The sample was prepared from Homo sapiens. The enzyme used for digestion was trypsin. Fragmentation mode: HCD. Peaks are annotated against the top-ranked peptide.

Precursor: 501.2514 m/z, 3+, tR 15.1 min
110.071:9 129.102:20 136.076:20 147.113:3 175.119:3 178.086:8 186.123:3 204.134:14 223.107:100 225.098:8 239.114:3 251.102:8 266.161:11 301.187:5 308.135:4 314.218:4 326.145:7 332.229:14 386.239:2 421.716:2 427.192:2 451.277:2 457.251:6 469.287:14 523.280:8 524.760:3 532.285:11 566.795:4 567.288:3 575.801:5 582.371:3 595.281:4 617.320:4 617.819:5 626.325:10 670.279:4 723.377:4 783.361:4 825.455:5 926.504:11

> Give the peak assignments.
223.107 [a2], 129.102 [y1-18], 136.076 [Imm-Y], 332.229 [y3], 469.287 [y4], 204.134 [y2], 532.285 [y9^2], 266.161 [internal-HK], 926.504 [y8], 626.325 [y11^2], 110.071 [Imm-H], 251.102 [b2], 225.098 [internal-SH], 523.280 [y9-18^2], 326.145 [internal-TSH], 575.801 [y10^2], 825.455 [y7], 617.819 [y11-18^2 iso1], 308.135 [internal-TSH-18], 314.218 [y3-18], 617.320 [y11-18^2], 566.795 [y10-18^2], 582.371 [y5], 239.114 [internal-HT], 186.123 [y2-18], 147.113 [y1], 567.288 [y10-17^2], 427.192 [internal-TSHT], 451.277 [y4-18]

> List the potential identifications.
SYTSHTNEIHKGK
Certainty: 99%

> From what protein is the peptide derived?
Complement component C7 (C7, P10643), residues 234 to 246.

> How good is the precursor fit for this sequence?
That is an error of +0.2 ppm, since the calculated m/z is 501.2513.

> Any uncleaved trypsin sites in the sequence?
Uncut after K11; total 1.